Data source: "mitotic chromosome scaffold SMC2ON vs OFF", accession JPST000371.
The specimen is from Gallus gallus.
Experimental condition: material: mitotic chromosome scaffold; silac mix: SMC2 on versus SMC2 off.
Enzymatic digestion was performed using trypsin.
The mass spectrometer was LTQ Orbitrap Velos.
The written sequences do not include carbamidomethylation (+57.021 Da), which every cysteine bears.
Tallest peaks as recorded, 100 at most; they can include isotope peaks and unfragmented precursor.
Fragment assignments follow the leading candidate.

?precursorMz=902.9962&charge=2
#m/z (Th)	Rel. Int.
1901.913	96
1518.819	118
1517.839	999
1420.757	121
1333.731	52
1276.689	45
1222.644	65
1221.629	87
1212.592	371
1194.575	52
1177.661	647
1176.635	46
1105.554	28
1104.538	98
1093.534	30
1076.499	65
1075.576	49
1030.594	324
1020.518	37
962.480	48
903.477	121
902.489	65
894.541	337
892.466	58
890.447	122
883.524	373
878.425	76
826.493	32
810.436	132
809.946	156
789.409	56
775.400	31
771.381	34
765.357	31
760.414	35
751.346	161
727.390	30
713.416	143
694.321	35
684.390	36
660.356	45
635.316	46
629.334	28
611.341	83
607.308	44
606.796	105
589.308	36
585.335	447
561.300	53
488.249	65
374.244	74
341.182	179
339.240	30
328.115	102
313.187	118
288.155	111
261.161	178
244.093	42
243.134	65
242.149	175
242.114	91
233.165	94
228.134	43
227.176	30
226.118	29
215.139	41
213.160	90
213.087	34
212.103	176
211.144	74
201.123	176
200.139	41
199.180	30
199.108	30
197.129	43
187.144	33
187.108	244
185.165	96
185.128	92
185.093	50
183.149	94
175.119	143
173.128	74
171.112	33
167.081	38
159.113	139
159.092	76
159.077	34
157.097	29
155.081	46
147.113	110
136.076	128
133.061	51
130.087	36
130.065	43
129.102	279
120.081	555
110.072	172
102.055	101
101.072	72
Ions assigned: y1 +R(+10.01) = 185.128, y2 +G = 242.149, y7 = 713.416, y9 +GL = 883.524, y10 +F = 1030.594, y11 +F = 1177.661, y15 = 1517.839, y16++ +T = 809.946, b2 +SV = 187.108, b3 +T = 288.155, b8 = 775.400, a2 = 159.113, internal PSG = 242.114, internal PSGV = 341.182, internal PSGVF = 488.249, internal PSGVFF = 635.316, imm F = 120.081
Assignment: SVTPSGVFFGLSASLLGR(+10.01) (very strong, 99%)
PTMs: a heavy SILAC label on R18; Chemical formula: C76[13C]6H131N17[15N]4O24; Monoisotopic mass: 1803.9759 Da; Error: +1.1 ppm; Intensity explained: 39%; Cleavages seen: 8 of 17; Protein: Protein RRP5 homolog (PDCD11, A0A8V0ZNQ3); Taxon: Gallus gallus; Neutral mass: 1803.978 Da; Residues whose order the peaks leave open: S1-V2, P4-V7, G10-L11, S12-L16